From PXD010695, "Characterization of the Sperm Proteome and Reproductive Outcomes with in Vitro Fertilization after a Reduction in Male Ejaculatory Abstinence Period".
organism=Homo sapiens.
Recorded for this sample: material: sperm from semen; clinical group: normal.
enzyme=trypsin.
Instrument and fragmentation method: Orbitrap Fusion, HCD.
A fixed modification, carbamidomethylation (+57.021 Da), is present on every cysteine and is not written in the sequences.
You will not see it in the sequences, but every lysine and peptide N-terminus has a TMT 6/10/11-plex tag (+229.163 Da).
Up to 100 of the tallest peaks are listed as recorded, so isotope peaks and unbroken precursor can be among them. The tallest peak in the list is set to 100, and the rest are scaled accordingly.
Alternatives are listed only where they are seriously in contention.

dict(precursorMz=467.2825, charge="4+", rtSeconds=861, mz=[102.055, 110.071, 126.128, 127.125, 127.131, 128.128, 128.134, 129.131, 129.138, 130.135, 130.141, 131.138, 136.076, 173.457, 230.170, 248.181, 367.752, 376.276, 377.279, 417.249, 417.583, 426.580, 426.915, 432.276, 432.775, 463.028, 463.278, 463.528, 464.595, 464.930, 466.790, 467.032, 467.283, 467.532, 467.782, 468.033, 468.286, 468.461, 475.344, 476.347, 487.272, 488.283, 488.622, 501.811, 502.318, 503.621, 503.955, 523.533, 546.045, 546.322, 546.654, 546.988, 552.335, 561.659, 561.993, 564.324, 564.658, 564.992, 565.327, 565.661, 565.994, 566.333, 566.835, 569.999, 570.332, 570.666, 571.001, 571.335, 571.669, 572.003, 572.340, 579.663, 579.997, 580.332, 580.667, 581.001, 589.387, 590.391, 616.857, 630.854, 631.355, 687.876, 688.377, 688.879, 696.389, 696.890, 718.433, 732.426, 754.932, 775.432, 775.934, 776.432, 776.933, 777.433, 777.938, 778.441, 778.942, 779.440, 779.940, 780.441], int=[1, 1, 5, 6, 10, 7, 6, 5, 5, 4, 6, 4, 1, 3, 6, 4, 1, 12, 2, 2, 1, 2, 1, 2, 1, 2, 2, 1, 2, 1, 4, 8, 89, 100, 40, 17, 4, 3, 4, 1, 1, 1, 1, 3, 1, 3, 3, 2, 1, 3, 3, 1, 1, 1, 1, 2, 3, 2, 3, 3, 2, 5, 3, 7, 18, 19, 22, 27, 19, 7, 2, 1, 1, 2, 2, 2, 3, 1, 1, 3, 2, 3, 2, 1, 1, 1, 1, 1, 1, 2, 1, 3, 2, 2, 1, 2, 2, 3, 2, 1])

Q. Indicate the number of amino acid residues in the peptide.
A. The peptide has 9 residues.

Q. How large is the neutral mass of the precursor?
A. That works out to 1865.101 Da: (m/z − 1.00728) × 4.

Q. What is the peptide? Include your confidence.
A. FKEREENVK 99%

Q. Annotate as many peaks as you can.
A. 102.055 is immonium E, 126.128 is tag reporter, 127.125 is tag reporter, 127.131 is tag reporter, 128.128 is tag reporter, 128.134 is tag reporter, 129.131 is tag reporter, 129.138 is tag reporter, 130.135 is tag reporter, 130.141 is tag reporter, 131.138 is tag reporter, 230.170 is tag ion, 367.752 is b2++, 376.276 is y1, 377.279 is y1 isotope, 426.580 is b6+++, 426.915 is b6+++ isotope, 432.276 is b3++, 432.775 is b3++ isotope, 463.028 is p-NH3++++, 463.278 is p-NH3++++ isotope, 463.528 is p-NH3++++ 2nd isotope, 464.595 is b7+++, 464.930 is b7+++ isotope, 467.283 is p++++, 467.532 is p++++ isotope, 467.782 is p++++ 2nd isotope, 468.033 is p++++ 3rd isotope, 475.344 is y2, 476.347 is y2 isotope, 501.811 is b4-NH3++, 502.318 is b4-NH3++ isotope, 566.333 is b5-NH3++, 566.835 is b5-NH3++ isotope, 589.387 is y3, 590.391 is y3 isotope, 630.854 is b6-NH3++, 631.355 is b6-NH3++ isotope, 687.876 is b7-NH3++, 688.377 is b7-NH3++ isotope, 688.879 is b7-NH3++ 2nd isotope, 696.389 is b7++, 696.890 is b7++ isotope, 718.433 is y4